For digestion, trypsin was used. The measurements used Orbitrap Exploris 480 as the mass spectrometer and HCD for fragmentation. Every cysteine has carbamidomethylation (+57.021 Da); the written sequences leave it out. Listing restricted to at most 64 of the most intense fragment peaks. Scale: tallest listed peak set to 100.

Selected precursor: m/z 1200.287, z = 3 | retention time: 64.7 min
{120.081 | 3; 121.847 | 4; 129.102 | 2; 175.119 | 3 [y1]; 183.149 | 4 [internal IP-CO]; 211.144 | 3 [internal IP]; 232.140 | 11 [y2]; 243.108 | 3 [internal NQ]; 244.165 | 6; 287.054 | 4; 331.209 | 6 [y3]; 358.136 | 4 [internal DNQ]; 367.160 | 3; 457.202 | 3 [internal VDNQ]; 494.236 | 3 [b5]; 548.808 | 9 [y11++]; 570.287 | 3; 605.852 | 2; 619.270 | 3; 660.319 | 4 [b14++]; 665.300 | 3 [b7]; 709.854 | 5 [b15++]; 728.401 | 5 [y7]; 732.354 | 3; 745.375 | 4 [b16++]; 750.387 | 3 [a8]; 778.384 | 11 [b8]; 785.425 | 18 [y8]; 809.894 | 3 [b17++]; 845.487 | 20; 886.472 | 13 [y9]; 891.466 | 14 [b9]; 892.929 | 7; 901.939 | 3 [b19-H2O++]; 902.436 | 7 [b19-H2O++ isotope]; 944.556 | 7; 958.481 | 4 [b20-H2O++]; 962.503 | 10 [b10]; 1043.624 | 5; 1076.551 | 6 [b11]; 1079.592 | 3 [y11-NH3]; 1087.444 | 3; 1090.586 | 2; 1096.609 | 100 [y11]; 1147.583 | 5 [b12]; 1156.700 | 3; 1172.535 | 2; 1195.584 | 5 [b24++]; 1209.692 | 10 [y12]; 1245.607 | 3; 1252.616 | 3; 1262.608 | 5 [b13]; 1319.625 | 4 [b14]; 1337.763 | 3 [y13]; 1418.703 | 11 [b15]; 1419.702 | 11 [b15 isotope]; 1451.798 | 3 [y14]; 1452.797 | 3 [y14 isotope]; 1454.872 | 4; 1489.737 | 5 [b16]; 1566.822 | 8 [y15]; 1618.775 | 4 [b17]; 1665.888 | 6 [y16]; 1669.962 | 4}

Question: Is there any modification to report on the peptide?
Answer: None.

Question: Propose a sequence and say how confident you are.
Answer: HAGDLGNIIANADGVAETTLVDNQIPLTGPNSVVGR
Conf.: 99%
Other candidates: none

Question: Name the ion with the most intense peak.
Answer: At m/z 1096.609 the ion is y11, which denotes the last 11 residues (PLTGPNSVVGR), charge 1+.

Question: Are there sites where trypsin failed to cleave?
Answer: There are none.

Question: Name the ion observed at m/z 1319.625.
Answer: The peak at m/z 1319.625 comes from b14, that is, the first 14 residues (HAGDLGNIIANADG), charge 1+.

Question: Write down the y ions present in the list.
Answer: y1, y2, y3, y7, y8, y9, y11, y12, y13, y14, y15 and y16.